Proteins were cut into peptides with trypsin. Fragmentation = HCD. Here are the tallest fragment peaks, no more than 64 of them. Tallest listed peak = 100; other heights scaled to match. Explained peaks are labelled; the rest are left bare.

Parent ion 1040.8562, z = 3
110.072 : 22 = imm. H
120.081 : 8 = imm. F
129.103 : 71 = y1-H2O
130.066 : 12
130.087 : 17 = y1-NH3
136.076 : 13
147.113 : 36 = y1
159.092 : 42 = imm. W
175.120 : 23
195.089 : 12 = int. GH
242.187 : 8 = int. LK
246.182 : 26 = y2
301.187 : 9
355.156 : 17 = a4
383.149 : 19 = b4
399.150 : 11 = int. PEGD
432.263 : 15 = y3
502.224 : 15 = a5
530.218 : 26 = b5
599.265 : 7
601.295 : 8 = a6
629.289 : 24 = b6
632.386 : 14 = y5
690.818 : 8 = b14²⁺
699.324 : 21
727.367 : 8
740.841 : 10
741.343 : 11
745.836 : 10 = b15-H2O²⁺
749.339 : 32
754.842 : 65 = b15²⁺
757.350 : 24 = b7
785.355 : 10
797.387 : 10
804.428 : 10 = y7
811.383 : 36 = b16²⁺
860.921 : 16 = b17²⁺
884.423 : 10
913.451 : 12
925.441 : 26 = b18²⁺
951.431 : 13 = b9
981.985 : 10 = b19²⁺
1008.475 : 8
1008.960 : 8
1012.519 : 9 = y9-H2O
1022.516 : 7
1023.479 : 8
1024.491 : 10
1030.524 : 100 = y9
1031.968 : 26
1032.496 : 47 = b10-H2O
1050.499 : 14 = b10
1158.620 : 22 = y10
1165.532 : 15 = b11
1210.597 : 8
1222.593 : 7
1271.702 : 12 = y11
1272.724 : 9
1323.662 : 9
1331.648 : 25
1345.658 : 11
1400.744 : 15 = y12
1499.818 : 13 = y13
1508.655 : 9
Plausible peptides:
1. MGGHFVQGHVDGTGQIVELKPEGDSLWVK, 0.99
Mods: none | Molecular formula: C139H214N38O42S | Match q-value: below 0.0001